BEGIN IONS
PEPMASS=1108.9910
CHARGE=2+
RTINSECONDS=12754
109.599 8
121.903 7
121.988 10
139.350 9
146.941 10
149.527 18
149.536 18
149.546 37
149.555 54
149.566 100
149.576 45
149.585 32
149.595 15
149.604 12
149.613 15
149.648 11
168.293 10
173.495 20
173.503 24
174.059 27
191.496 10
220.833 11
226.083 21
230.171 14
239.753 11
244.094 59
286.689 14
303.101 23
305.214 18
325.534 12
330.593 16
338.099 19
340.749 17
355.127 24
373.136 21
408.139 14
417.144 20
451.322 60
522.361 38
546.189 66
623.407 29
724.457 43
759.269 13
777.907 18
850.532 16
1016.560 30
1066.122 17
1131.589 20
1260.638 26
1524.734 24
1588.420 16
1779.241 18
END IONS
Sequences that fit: {"[Acetyl]-MENEFTYEDYETTAK[TMTpro]": 0.90}
Elemental formula: C91[13C]7H142N18[15N]2O36S | Precursor error: -5.3 ppm | Backbone bonds with an ion: 12 of 14 | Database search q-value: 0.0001 | Measured neutral mass: 2215.967 Da
Ions assigned:
- y1 +K[TMTpro], 451.322
- y2 +A, 522.361
- y3 +T, 623.407
- y4 +T, 724.457
- y6 +YE, 1016.560
- y7 +D, 1131.589
- y8 +E, 1260.638
- y10 +TY, 1524.734
- b1 +[Acetyl]-M, 174.059
- b2 +E, 303.101
- b3 +N, 417.144
- b4 +E, 546.189
- internal-ENE-H2O, 355.127
- internal-ENE, 373.136
- internal-YED, 408.139
- intact tag, 305.214

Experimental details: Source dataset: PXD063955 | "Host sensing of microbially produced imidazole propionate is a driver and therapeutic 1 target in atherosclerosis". The sample under study is from Mus musculus. Cleavage enzyme: trypsin. Spectra were recorded on Orbitrap Fusion using HCD fragmentation.